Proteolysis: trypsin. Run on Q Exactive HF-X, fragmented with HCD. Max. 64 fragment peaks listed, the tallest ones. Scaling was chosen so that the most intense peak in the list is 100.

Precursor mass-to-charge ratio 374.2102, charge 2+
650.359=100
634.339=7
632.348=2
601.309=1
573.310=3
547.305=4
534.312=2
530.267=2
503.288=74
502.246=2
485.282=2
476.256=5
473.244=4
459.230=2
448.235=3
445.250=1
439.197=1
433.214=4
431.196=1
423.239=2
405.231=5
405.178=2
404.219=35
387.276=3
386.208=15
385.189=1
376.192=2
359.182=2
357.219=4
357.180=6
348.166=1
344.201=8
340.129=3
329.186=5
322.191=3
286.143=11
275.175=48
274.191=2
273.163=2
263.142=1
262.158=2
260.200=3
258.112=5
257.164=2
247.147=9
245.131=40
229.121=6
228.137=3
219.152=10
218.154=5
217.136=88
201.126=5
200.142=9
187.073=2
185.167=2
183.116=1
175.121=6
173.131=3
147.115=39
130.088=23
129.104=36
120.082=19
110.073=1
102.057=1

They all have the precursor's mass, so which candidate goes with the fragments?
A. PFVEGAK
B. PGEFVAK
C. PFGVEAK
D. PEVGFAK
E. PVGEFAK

(A)
Matched b and y ions stand at 11 for A, 6 for B, 7 for C, 5 for D and 5 for E.

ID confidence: almost certain
Fragment ions: 102.057 [imm E]; 120.082 [imm F]; 129.104 [y1-H2O]; 130.088 [y1-NH3]; 147.115 [y1]; 187.073 [EG internal]; 200.142 [y2-H2O]; 201.126 [y2-NH3]; 217.136 [a2]; 218.154 [y2]; 219.152 [FV-CO internal]; 229.121 [VE internal]; 245.131 [b2]; 247.147 [FV internal]; 257.164 [y3-H2O]; 258.112 [EGA internal]; 275.175 [y3]; 286.143 [VEG internal]; 344.201 [b3]; 357.180 [VEGA internal]; 376.192 [FVE internal]; 386.208 [y4-H2O]; 404.219 [y4]; 433.214 [FVEG internal]; 445.250 [a4]; 473.244 [b4]; 485.282 [y5-H2O]; 503.288 [y5]; 530.267 [b5]; 573.310 [a6]; 601.309 [b6]; 632.348 [y6-H2O]; 650.359 [y6]